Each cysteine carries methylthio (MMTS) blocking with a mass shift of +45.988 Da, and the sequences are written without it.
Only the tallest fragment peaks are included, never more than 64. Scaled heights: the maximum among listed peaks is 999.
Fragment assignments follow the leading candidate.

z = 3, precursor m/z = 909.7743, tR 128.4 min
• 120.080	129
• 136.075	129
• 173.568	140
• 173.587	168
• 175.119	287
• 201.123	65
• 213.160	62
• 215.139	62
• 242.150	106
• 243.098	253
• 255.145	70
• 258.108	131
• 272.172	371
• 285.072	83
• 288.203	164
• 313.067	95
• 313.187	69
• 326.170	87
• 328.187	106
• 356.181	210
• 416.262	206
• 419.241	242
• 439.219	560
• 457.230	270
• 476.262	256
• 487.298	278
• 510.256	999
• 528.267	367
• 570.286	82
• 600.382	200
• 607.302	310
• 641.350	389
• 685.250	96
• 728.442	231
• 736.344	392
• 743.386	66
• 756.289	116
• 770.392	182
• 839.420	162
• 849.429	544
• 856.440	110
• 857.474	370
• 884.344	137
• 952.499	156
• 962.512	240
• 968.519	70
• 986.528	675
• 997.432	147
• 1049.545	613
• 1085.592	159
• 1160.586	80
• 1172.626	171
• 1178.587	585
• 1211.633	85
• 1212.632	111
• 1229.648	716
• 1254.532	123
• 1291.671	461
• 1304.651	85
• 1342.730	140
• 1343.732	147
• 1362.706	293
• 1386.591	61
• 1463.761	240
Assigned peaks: imm(Y) (136.075); y1+ (175.119); a2+ (285.072); y2+ (288.203); b2+ (313.067); internal-QLA (313.187); y3+ (416.262); y4+ (487.298); y5+ (600.382); b5+ (685.250); y6+ (728.442); b6+ (756.289); b7+ (884.344); y8-H2O+ (968.519); y8+ (986.528); b8+ (997.432); y9+ (1085.592); y10+ (1172.626); y11-H2O+ (1211.633); y11-NH3+ (1212.632); y11+ (1229.648); b10+ (1254.532); y12+ (1342.730); y12+ 13C (1343.732)
First choice: YCMQLAQIQEMIGSVEEQLAQLR (almost certain, 99%)
Mods: only the fixed ones
Matched intensity: 32%
Cleavages seen: 17 of 22
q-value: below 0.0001
Order not shown by the fragments: Y1-C2, M3-L5, Q9-E10

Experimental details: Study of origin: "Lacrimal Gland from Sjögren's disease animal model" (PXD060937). Sample from Mus musculus. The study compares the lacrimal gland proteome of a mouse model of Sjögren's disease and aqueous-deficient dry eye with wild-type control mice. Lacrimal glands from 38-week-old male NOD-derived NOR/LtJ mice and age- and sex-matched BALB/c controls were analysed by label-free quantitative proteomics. Recorded for this sample: material: lacrimal gland; strain: NOR/LtJ (NOD-derived); health: Sjögren's disease model (dry eye); time: 38 weeks of age; extract: urea lysate, S-Trap tryptic digest. enzyme=trypsin. Instrument: Orbitrap Fusion ETD, HCD.